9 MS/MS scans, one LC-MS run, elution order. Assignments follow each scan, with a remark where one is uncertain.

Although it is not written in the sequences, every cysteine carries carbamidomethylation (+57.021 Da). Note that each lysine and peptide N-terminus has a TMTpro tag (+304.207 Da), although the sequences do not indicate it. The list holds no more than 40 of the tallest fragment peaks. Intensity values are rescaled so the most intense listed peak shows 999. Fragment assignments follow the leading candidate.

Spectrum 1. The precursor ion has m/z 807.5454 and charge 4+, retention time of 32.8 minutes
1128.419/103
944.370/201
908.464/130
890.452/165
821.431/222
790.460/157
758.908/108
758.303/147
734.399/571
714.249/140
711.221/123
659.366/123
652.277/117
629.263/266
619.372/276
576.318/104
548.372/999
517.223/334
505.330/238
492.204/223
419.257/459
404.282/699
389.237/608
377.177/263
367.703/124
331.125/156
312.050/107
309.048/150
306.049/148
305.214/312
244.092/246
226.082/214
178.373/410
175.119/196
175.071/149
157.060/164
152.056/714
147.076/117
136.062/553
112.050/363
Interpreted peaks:
| m/z | ion |
|---|---|
| 175.12 | y1 +R |
| 377.18 | y3 +SD |
| 492.20 | y4 +D |
| 629.26 | y5 +H |
| 758.30 | y6 +E |
| 944.37 | y8 +GE |
| 404.28 | b1 +V |
| 505.33 | b2 +T |
| 619.37 | b3 +N |
| 734.40 | b4 +D |
| 821.43 | b5 +S |
| 908.46 | b6 +S |
| 1128.42 | y10-H3PO4 |
| 890.45 | b6-H2O |
| 331.13 | int(TND) |
| 305.21 | whole tag |
Rank 1: VTNDSSSS[Phospho]SSSSSSDSDS[Phospho]DGEEHDSDR [outside chance, 10%]; or VTNDSSSSSSSSSSDS[Phospho]DS[Phospho]DGEEHDSDR [outside chance, 10%]; or VTNDSSSSSSSSSS[Phospho]DSDS[Phospho]DGEEHDSDR [outside chance, 5%]; or VTNDSSSSSS[Phospho]SSSSDSDS[Phospho]DGEEHDSDR [outside chance, 5%]; or something unlisted [favoured, 70%]
The peaks do not settle the modification site.

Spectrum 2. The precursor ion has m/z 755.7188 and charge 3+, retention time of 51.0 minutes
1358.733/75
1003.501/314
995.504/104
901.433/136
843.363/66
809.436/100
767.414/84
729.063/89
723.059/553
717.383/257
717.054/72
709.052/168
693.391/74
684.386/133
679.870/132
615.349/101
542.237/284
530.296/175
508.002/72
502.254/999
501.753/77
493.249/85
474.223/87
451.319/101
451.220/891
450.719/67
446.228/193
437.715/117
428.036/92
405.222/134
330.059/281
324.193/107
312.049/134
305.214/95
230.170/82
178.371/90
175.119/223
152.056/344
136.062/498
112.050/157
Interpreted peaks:
| m/z | ion |
|---|---|
| 175.12 | y1 +R |
| 324.19 | b3 2+ +RAD |
| 530.30 | b7 2+ |
| 615.35 | b9 2+ +IG |
| 1358.73 | b10 +E |
| 679.87 | b10 2+ |
| 809.44 | y7-H3PO4 |
| 405.22 | y7-H3PO4 2+ |
| 995.50 | y9-H3PO4 |
| 723.06 | prec-H3PO4 3+ |
| 305.21 | whole tag |
Rank 1: RADLNQGIGEPQSPS[Phospho]RR [uncertain, 60%]; or RADLNQGIGEPQS[Phospho]PSRR [outside chance, 30%]
The peaks do not settle the modification site.

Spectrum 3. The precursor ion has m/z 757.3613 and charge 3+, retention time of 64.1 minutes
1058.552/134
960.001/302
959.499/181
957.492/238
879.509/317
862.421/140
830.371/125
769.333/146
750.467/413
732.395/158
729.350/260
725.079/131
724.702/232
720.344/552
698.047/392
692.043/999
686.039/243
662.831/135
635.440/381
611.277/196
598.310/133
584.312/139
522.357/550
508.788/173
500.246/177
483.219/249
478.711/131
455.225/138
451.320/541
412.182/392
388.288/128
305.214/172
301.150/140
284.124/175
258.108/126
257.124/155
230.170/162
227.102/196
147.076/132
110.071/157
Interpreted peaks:
| m/z | ion |
|---|---|
| 451.32 | y1 +K |
| 522.36 | y2 +A |
| 635.44 | y3 +L |
| 750.47 | y4 +D |
| 879.51 | y5 +E |
| 508.79 | y6 2+ +H |
| 830.37 | b4 |
| 732.40 | b4-H3PO4 |
| 478.71 | b6-H3PO4 2+ |
| 769.33 | b11-H3PO4 2+ |
| 724.70 | prec-H3PO4 3+ |
| 110.07 | imm(H) |
| 305.21 | whole tag |
Rank 1: RS[Phospho]SDGS[Phospho]LSHEDLAK [favoured, 65%]; or RSS[Phospho]DGS[Phospho]LSHEDLAK [outside chance, 30%]
The peaks do not settle the modification site.

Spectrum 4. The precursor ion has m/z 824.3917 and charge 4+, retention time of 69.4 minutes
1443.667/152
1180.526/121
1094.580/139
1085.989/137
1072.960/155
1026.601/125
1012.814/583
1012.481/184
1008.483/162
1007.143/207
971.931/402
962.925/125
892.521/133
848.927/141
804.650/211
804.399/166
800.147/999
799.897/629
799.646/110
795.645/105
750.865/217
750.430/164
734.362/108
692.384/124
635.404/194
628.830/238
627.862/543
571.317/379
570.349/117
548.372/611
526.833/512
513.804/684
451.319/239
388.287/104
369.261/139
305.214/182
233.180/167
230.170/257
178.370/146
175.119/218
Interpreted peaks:
| m/z | ion |
|---|---|
| 175.12 | y1 +R |
| 1026.60 | y5 |
| 513.80 | y5 2+ |
| 571.32 | y6 2+ +D |
| 628.83 | y7 2+ +D |
| 750.87 | y9 2+ +ED |
| 369.26 | b1 2+ +K |
| 526.83 | b4 2+ +SLD |
| 570.35 | b5 2+ +S |
| 627.86 | b6 2+ +D |
| 692.38 | b7 2+ +E |
| 971.93 | y13-H3PO4 2+ |
| 1072.96 | y15-H3PO4 2+ |
| 848.93 | b10-H3PO4 2+ |
| 1085.99 | b14-H3PO4 2+ |
| 799.90 | prec-H3PO4 4+ |
| 305.21 | whole tag |
| 800.15 | prec-H3PO4 4+ isotope |
Rank 1: KSLDSDES[Phospho]EDEDDDYQQKR [secure, 99%]
PTMs: phosphorylation on S8

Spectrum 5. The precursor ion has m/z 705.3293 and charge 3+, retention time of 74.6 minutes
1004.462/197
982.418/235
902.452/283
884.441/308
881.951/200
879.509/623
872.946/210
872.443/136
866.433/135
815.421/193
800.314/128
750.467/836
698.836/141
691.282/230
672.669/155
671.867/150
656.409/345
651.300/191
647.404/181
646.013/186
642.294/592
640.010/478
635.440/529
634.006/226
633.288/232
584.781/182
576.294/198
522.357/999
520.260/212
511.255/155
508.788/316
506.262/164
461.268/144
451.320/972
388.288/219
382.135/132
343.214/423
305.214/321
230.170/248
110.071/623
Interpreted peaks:
| m/z | ion |
|---|---|
| 451.32 | y1 +K |
| 522.36 | y2 +A |
| 635.44 | y3 +L |
| 750.47 | y4 +D |
| 879.51 | y5 +E |
| 508.79 | y6 2+ +H |
| 671.87 | y10-H3PO4 2+ |
| 461.27 | b2-H3PO4 |
| 576.29 | b3-H3PO4 |
| 800.31 | b5-H3PO4 |
| 691.28 | b10-H3PO4 2+ |
| 672.67 | prec-H3PO4 3+ |
| 382.14 | int(HED) |
| 110.07 | imm(H) |
| 305.21 | whole tag |
Rank 1: SS[Phospho]DGS[Phospho]LSHEDLAK [uncertain, 60%]; or S[Phospho]SDGS[Phospho]LSHEDLAK [outside chance, 30%]; or SS[Phospho]DGSLS[Phospho]HEDLAK [outside chance, 5%]
The peaks do not settle the modification site.

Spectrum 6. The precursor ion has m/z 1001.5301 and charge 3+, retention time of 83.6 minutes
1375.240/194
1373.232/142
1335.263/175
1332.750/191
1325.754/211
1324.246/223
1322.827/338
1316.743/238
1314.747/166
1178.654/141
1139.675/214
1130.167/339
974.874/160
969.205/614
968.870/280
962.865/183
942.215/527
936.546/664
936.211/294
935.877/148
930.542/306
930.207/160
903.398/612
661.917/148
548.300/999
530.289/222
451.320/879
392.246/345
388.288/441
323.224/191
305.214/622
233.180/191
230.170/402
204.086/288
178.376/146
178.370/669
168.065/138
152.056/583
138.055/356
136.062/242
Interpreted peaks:
| m/z | ion |
|---|---|
| 451.32 | y1 +K |
| 1322.83 | y6 |
| 661.92 | y6 2+ |
| 392.25 | b1 +S |
| 1130.17 | y15-H3PO4 2+ |
| 548.30 | b3-H3PO4 |
| 968.87 | prec-H3PO4 3+ |
| 305.21 | whole tag |
| 969.21 | prec-H3PO4 3+ isotope |
Rank 1: SSS[Phospho]PVTELTARS[Phospho]PVKQDK [uncertain, 45%]; or something unlisted [uncertain, 55%]

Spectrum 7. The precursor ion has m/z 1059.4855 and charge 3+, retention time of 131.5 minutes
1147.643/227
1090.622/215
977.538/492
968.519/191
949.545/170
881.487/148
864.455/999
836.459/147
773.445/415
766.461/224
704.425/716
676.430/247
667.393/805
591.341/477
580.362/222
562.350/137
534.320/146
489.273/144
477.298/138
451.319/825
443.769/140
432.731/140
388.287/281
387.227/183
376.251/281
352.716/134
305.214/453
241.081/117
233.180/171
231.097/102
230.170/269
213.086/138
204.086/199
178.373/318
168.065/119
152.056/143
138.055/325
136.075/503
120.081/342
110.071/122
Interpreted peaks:
| m/z | ion |
|---|---|
| 451.32 | y1 +K |
| 580.36 | y2 +E |
| 667.39 | y3 +S |
| 766.46 | y4 +V |
| 881.49 | y5 +D |
| 968.52 | y6 +S |
| 376.25 | b1 +A |
| 477.30 | b2 +T |
| 534.32 | b3 +G |
| 591.34 | b4 +G |
| 704.43 | b5 +L |
| 864.46 | b6 +C |
| 977.54 | b7 +L |
| 1090.62 | b8 +L |
| 1147.64 | b9 +G |
| 562.35 | y2-H2O |
| 432.73 | y5-NH3 2+ |
| 676.43 | a5 |
| 836.46 | a6 |
| 949.55 | a7 |
| 136.08 | imm(Y) |
| 305.21 | whole tag |
Rank 1: ATGGLCLLGAYADS[Phospho]DDDESDVSEK [favoured, 75%]; or ATGGLCLLGAY[Phospho]ADSDDDESDVSEK [outside chance, 20%]
The peaks do not settle the modification site.

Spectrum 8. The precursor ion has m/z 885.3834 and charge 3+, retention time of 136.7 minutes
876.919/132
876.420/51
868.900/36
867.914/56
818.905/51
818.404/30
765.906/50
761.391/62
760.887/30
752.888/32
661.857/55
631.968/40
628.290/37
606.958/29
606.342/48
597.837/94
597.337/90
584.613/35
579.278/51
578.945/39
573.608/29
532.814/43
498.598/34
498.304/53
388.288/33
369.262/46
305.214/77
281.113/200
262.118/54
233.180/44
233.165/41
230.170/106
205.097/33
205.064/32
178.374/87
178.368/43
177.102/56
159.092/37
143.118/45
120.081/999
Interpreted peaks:
| m/z | ion |
|---|---|
| 281.11 | y2 +FD |
| 369.26 | b1 2+ +K |
| 498.30 | b3 2+ +EE |
| 532.81 | b4-H3PO4 2+ |
| 597.34 | b5-H3PO4 2+ |
| 661.86 | b6-H3PO4 2+ |
| 177.10 | int(GF-CO) |
| 205.06 | int(M[Oxidation]G) |
| 205.10 | int(GF) |
| 262.12 | int(GFG) |
| 120.08 | imm(F) |
| 305.21 | whole tag |
| 597.84 | b5-H3PO4 2+ isotope |
Rank 1: KEES[Phospho]EESDDDM[Oxidation]GFGLFD [probable, 90%]
PTMs: phosphorylation on S4 and oxidation on M11

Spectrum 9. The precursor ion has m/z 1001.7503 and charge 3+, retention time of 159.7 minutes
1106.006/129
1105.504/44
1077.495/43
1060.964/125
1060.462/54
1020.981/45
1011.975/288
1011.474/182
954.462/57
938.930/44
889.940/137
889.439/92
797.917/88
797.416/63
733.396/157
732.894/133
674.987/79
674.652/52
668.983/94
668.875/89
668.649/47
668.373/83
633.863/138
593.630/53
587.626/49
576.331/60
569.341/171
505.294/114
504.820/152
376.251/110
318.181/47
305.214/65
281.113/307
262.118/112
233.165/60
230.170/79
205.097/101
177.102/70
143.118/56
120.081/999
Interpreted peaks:
| m/z | ion |
|---|---|
| 281.11 | y2 +FD |
| 376.25 | b1 +A |
| 505.29 | b2 +E |
| 576.33 | b3 +A |
| 504.82 | b4 2+ +K |
| 569.34 | b5 2+ +E |
| 633.86 | b6 2+ +E |
| 668.37 | b7-H3PO4 2+ |
| 732.89 | b8-H3PO4 2+ |
| 797.42 | b9-H3PO4 2+ |
| 1060.46 | b13-H3PO4 2+ |
| 177.10 | int(GF-CO) |
| 205.10 | int(GF) |
| 262.12 | int(GFG) |
| 318.18 | int(FGL) |
| 120.08 | imm(F) |
| 305.21 | whole tag |
| 668.88 | b7-H3PO4 2+ isotope |
| 733.40 | b8-H3PO4 2+ isotope |
| 797.92 | b9-H3PO4 2+ isotope |
| 1060.96 | b13-H3PO4 2+ isotope |
Rank 1: AEAKEES[Phospho]EES[Phospho]DEDMGFGLFD [secure, 99%]
PTMs: phosphorylation on S7 and phosphorylation on S10

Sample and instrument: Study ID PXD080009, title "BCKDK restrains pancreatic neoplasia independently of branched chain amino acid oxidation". Organism(s): Mus musculus. Pancreas ground under liquid nitrogen, lysed with SDC, S-trap tryptic digestion, TMTpro 16-plex labelling, Fe-NTA phosphopeptide enrichment, nanoLC Orbitrap Fusion Lumos with FAIMS, DDA hrMS2. The sample: material: pancreas tissue; extract: phosphopeptide enrichment (Fe-NTA). Peptides were produced with trypsin as the protease. Mass spectrometer Orbitrap Fusion Lumos, fragmentation HCD.